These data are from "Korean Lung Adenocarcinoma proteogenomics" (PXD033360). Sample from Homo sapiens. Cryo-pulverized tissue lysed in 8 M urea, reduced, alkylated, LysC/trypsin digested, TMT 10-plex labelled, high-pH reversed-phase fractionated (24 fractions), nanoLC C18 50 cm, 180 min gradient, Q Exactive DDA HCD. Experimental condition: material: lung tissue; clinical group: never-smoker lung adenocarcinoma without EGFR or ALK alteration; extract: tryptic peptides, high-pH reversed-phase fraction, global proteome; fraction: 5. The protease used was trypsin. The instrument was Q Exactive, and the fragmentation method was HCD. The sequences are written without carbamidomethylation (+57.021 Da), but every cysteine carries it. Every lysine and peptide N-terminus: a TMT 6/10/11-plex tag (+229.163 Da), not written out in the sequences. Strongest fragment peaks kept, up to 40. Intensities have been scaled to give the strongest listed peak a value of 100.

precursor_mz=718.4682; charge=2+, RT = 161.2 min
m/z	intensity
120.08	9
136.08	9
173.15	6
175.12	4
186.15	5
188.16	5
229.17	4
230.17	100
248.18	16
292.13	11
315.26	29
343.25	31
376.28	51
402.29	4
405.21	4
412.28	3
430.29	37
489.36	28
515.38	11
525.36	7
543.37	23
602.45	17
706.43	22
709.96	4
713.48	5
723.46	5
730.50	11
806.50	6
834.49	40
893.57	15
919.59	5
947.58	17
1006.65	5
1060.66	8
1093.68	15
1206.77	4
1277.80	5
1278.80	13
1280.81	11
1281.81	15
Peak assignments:
  376.28 y1 +K
  489.36 y2 +I
  602.45 y3 +I
  730.50 y4 +Q
  893.57 y5 +Y
  1006.65 y6 +I
  1093.68 y7 +S
  343.25 b1 +I
  430.29 b2 +S
  543.37 b3 +I
  706.43 b4 +Y
  834.49 b5 +Q
  947.58 b6 +I
  1060.66 b7 +I
  713.48 y4-NH3
  412.28 b2-H2O
  525.36 b3-H2O
  315.26 a1
  402.29 a2
  515.38 a3
  806.50 a5
  919.59 a6
  709.96 precursor-NH3^2
  292.13 int(YQ)
  405.21 int(IYQ)
  136.08 imm. Y
  230.17 intact tag
Top hit: ISIYQIIK
Probability correct: 99%
Formula: C63[13C]8H120N12[15N]2O16 | Calculated mass: 1434.9216 Da | Mass error: +0.2 ppm | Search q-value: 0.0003 | From protein: Bone morphogenetic protein 5 (BMP5, P22003) | Observed mass: 1434.922 Da